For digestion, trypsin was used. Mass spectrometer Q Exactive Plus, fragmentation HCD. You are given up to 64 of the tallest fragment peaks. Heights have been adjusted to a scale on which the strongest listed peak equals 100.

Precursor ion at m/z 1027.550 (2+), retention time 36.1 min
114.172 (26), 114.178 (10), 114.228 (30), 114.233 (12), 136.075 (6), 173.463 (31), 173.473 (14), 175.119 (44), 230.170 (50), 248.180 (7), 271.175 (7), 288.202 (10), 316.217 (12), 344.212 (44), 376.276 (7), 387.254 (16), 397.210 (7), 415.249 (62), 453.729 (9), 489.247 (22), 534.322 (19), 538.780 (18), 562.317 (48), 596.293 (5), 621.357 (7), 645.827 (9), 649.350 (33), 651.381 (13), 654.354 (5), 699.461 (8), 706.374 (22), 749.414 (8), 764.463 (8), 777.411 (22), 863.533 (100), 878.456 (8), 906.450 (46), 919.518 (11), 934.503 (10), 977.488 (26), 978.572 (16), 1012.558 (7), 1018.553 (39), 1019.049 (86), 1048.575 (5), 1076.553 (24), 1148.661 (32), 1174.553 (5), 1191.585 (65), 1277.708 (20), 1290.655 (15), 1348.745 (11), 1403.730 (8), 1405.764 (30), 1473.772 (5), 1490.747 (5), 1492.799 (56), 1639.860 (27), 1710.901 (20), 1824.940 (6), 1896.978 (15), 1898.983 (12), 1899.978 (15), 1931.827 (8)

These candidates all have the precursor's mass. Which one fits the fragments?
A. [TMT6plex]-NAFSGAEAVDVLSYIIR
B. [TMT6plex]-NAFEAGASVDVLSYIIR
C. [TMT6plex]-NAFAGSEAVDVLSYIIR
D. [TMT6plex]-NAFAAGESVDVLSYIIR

Result: A, [TMT6plex]-NAFSGAEAVDVLSYIIR. b and y ions matched: 24 for A, 18 for B, 22 for C and 18 for D.

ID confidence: fairly confident
Identified fragments: 136.075 imm(Y); 175.119 y1; 230.170 cleaved tag; 271.175 y2-NH3; 288.202 y2; 316.217 a1; 344.212 b1; 387.254 a2; 415.249 b2; 534.322 a3; 562.317 b3; 621.357 a4; 649.350 b4; 651.381 y5; 706.374 b5; 749.414 a6; 764.463 y6; 777.411 b6; 863.533 y7; 878.456 a7; 906.450 b7; 977.488 b8; 1018.553 p-H2O 2+; 1019.049 p-NH3 2+; 1076.553 b9; 1148.661 y10; 1174.553 b10-NH3; 1191.585 b10; 1277.708 y11; 1290.655 b11; 1348.745 y12; 1403.730 b12; 1405.764 y13; 1492.799 y14; 1639.860 y15; 1710.901 y16